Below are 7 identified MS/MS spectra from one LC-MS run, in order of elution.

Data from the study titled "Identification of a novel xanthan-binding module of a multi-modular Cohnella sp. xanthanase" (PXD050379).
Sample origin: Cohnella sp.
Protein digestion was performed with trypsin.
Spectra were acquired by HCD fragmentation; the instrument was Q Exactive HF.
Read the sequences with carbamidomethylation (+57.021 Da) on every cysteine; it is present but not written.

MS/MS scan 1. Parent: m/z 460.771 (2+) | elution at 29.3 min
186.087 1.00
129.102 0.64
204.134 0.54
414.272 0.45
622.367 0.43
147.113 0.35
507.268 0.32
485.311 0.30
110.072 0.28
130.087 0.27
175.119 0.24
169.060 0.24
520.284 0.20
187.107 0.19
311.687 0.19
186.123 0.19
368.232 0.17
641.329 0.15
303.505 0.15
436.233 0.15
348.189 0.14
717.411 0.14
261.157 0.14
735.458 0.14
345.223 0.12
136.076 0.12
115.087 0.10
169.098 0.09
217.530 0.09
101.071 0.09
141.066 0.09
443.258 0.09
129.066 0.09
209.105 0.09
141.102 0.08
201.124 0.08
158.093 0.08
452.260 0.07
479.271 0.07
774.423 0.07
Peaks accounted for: {"y1 +K": 147.113, "y2 +G": 204.134, "y4 +PI": 414.272, "y5 +A": 485.311, "y6 +H": 622.367, "y6++": 311.687, "y7 +I": 735.458, "y7++": 368.232, "b2 +GQ": 186.087, "b4 +IH": 436.233, "b5 +A": 507.268, "b7 +PI": 717.411, "b8 +G": 774.423, "y1-H2O": 129.102, "y1-NH3": 130.087, "y2-H2O": 186.123, "y2-NH3": 187.107, "b2-NH3": 169.060, "a2": 158.093, "a5": 479.271, "precursor-NH3++": 452.260, "internal-AP-CO": 141.102, "internal-AP": 169.098, "internal-HA": 209.105, "imm. Q": 101.071, "imm. H": 110.072}
Putative peptide: GQIHAPIGK
Assignment confidence: 99%
Modifications: none
Precursor neutral mass: 919.527 Da
Order taken from the database: G1-Q2, P6-I7

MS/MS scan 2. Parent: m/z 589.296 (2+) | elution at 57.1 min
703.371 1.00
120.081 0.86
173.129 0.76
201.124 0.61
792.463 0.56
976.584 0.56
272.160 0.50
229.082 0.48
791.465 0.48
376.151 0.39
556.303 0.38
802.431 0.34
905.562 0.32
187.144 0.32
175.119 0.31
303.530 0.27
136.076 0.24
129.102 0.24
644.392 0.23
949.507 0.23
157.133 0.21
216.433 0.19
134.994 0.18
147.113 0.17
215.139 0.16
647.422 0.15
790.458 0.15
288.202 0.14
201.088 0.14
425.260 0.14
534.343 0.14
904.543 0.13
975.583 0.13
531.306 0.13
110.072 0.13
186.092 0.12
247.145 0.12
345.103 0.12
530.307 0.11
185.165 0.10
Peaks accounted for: {"y1 +R": 175.119, "y2 +L": 288.202, "y3 +H": 425.260, "y4 +M": 556.303, "y5 +F": 703.371, "y7 +FV": 949.507, "b2 +[+42.0106]-AD": 229.082, "b3 +F": 376.151, "a2": 201.088, "imm. H": 110.072, "imm. F": 120.081}
Putative peptide: [+42.0106]-ADFVFMHLR
Assignment confidence: 85%
Modifications: acetylation on the N-terminus
Precursor neutral mass: 1176.577 Da
Order taken from the database: A1-D2

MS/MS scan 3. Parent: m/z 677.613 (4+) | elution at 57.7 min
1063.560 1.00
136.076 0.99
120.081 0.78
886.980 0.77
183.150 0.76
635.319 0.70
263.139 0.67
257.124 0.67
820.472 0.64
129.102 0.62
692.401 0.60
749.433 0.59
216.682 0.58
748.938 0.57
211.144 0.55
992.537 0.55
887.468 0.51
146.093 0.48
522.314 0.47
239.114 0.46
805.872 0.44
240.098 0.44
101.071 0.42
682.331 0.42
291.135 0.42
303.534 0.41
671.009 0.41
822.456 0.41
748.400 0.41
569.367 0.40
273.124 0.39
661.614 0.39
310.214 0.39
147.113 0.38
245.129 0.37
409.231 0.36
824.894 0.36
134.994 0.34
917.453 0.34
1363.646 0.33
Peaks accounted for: {"y3 +HPR": 409.231, "y4 +L": 522.314, "y8": 820.472, "y13++": 692.401, "y14++ +L": 748.938, "y15++ +M[+15.9949]": 822.456, "y16++ +E": 886.980, "b5": 569.367, "b8-NH3": 917.453, "imm. Y": 136.076, "y14++ isotope": 749.433}
Putative peptide: KLDVISYDEM[+15.9949]LELAHLGAAVLHPR at M+1
Assignment confidence: 90%
Modifications: oxidation on M10
Precursor neutral mass: 2706.423 Da (M+1 peak)
Order taken from the database: K1-I5, S6-D8, E12-L16, G17-V20, H22-R24

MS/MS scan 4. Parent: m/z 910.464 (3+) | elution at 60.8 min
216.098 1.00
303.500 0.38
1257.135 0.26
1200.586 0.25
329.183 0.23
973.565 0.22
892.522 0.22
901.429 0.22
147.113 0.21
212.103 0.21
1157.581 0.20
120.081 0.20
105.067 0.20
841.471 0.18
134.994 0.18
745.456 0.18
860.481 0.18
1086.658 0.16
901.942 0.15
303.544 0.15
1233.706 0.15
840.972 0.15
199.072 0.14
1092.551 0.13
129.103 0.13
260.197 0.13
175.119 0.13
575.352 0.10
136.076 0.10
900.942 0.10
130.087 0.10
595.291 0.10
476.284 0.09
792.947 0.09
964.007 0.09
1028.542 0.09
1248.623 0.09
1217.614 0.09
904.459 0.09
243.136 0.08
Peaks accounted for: {"y1 +R": 175.119, "y4 +STI": 476.284, "y5 +V": 575.352, "y7 +GI": 745.456, "y8 +D": 860.481, "y9 +I": 973.565, "y10 +I": 1086.658, "y11 +F": 1233.706, "y15++": 840.972, "y19++": 1092.551, "y21++ +SE": 1200.586, "y22++ +L": 1257.135, "b2 +SQ": 216.098, "b3 +L": 329.183, "y22-NH3++": 1248.623, "b2-NH3": 199.072, "precursor-NH3+++": 904.459, "internal-NP": 212.103, "imm. F": 120.081, "y15++ isotope": 841.471}
Putative peptide: SQLSEEEMNPHNVFIIDGIVSTIR at M+1
Assignment confidence: 95%
Modifications: none
Precursor neutral mass: 2728.370 Da (M+1 peak)
Order taken from the database: S1-Q2, S4-E5, E6-N9, P10-V13, G18-I19, S21-I23

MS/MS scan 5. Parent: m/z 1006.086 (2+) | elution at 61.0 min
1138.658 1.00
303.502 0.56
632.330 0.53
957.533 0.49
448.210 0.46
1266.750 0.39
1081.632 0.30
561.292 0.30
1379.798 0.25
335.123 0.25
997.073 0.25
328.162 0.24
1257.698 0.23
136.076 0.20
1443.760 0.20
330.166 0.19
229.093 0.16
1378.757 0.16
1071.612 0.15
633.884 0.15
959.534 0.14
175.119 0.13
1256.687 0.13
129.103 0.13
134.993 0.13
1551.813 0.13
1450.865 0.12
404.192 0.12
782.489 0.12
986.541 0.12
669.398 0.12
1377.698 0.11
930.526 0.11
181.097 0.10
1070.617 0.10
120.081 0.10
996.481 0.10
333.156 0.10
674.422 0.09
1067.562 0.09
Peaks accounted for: {"y1 +R": 175.119, "y7": 669.398, "y11": 1081.632, "y12 +G": 1138.658, "y13 +K": 1266.750, "y13++": 633.884, "y15 +AI": 1450.865, "y16++ +I": 782.489, "b2 +[+42.0106]-EY": 335.123, "b3 +I": 448.210, "b4 +I": 561.292, "b5 +A": 632.330, "b8 +IKG": 930.526, "precursor-H2O++": 997.073, "imm. Y": 136.076}
Putative peptide: [+42.0106]-EYIIAIKGPLTTPIGGGIR
Assignment confidence: 90%
Modifications: acetylation on the N-terminus
Precursor neutral mass: 2010.157 Da
Order taken from the database: E1-Y2, P9-T12, P13-I18

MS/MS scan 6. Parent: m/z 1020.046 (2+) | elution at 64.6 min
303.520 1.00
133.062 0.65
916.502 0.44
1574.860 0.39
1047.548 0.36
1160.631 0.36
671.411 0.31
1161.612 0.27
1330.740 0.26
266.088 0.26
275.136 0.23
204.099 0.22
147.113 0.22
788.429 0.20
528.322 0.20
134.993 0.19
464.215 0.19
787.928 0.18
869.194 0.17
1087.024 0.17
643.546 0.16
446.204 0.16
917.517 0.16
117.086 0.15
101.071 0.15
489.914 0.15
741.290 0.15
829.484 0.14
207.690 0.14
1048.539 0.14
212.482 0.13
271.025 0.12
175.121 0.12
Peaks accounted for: {"y1 +K": 147.113, "y6": 671.411, "y8 +AS": 829.484, "y9 +S": 916.502, "y10 +M": 1047.548, "y11 +L": 1160.631, "y13 +GI": 1330.740, "y15 +PF": 1574.860, "y15++": 787.928, "b5": 464.215, "b5-H2O": 446.204, "y15++ isotope": 788.429}
Putative peptide: TSGFAPFGILMSASPNVTIK at M+1
Assignment confidence: 90%
Modifications: none
Precursor neutral mass: 2038.077 Da (M+1 peak)
Order taken from the database: T1-A5, P6-F7, G8-I9, A13-S14, P15-I19

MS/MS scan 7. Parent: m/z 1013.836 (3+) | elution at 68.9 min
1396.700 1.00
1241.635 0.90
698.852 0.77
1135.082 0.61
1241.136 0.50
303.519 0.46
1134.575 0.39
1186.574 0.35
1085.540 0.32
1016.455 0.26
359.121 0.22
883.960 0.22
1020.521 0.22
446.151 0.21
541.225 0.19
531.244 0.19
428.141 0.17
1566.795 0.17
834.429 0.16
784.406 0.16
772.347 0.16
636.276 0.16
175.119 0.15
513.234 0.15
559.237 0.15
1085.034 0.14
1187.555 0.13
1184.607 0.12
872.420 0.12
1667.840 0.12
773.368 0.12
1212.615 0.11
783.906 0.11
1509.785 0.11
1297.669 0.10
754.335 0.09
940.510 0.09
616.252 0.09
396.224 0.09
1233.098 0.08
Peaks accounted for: {"y1 +R": 175.119, "y4 +QW[+31.9898]D": 636.276, "y8": 1016.455, "y10 +GL": 1186.574, "y12 +PI": 1396.700, "y12++": 698.852, "y13 +L": 1509.785, "y14 +G": 1566.795, "y14++": 783.906, "y15 +T": 1667.840, "y15++": 834.429, "y16++ +V": 883.960, "y17++ +I": 940.510, "y18++ +C": 1020.521, "y19++ +E": 1085.034, "y20++ +V": 1134.575, "y22++ +GV": 1212.615, "y23++ +G": 1241.136, "y24++ +I": 1297.669, "b4": 359.121, "b5 +S": 446.151, "b6 +I": 559.237, "b7 +G": 616.252, "b9 +GV": 772.347, "b5-H2O": 428.141, "b6-H2O": 541.225, "b9-H2O": 754.335, "a6": 531.244, "y14++ isotope": 784.406, "y19++ isotope": 1085.540, "y20++ isotope": 1135.082, "y23++ isotope": 1241.635}
Putative peptide: ADGDSIGGVVECIVTGLPIGLGSHVQW[+31.9898]DR
Assignment confidence: 85%
Modifications: dioxidation on W27
Precursor neutral mass: 3038.486 Da
Order taken from the database: A1-D4, G8-V9, P18-I19, G20-L21, G22-V25, Q26-D28